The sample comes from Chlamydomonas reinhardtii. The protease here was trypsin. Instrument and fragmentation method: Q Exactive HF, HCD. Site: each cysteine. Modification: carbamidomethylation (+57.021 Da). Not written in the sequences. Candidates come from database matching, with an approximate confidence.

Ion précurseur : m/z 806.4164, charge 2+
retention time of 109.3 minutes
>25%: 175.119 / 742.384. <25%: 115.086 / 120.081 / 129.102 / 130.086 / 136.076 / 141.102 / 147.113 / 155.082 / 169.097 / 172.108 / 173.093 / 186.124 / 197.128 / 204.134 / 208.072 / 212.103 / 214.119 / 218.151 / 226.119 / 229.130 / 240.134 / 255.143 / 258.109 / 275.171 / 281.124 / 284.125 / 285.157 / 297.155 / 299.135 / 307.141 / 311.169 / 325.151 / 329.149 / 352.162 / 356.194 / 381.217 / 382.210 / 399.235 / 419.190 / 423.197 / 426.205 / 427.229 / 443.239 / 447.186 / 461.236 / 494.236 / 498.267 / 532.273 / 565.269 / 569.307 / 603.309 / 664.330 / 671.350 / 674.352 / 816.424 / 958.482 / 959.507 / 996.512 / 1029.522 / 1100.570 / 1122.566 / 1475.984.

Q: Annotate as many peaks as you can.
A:
| m/z | ion |
|---|---|
| 147.113 | y1 +K |
| 204.134 | y2 +G |
| 275.171 | y3 +A |
| 461.236 | y5 +GE |
| 532.273 | y6 +A |
| 603.309 | y7 +A |
| 674.352 | y8 +A |
| 816.424 | y10 +AA |
| 1029.522 | y13 +AAA |
| 1100.570 | y14 +A |
| 299.135 | b4 |
| 129.102 | y1-H2O |
| 130.086 | y1-NH3 |
| 186.124 | y2-H2O |
| 281.124 | b4-H2O |
| 352.162 | b5-H2O |
| 423.197 | b6-H2O |
| 494.236 | b7-H2O |
| 565.269 | b8-H2O |
| 214.119 | a3 |
| 212.103 | internal GPG |
| 226.119 | internal PGA |
| 258.109 | internal AGE |
| 285.157 | internal AAAA |
| 297.155 | internal PGAA |

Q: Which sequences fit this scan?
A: SGPGAAAAAAAAAAAAGEAGK (almost certain)

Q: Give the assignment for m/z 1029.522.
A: You are looking at y13 at m/z 1029.522, which corresponds to the last 13 residues (AAAAAAAAGEAGK), charge 1+.